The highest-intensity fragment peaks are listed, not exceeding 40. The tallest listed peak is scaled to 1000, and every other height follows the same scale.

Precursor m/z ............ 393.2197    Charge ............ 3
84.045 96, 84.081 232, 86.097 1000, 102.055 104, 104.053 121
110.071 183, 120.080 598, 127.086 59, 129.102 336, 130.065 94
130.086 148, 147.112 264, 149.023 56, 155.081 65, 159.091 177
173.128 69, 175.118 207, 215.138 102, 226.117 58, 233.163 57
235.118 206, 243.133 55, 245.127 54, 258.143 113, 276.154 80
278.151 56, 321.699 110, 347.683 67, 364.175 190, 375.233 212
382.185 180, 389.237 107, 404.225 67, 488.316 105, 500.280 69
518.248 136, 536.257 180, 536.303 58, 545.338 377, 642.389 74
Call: HPFPGPGLSIR (0.99)
Intensity explained: 62% | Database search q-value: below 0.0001 | Precursor neutral mass: 1176.637 Da | Residues the ladder does not order: H1-P2, P4-G5, S9-I10
Interpreted peaks:
- 175.118: y1
- 375.233: y3
- 488.316: y4
- 545.338: y5
- 642.389: y6
- 321.699: y6++
- 235.118: b2
- 382.185: b3
- 536.257: b5
- 364.175: b3-H2O
- 518.248: b5-H2O
- 127.086: internal PG-CO
- 155.081: internal PG
- 245.127: internal PF
- 258.143: internal GLS
- 86.097: immonium L/I
- 110.071: immonium H
- 120.080: immonium F

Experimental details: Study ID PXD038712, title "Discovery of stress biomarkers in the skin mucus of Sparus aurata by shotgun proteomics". Derived from Sparus aurata. Sample conditions: material: skin mucus; treatment: hypoxia. The protease used was trypsin. The data come from Q Exactive.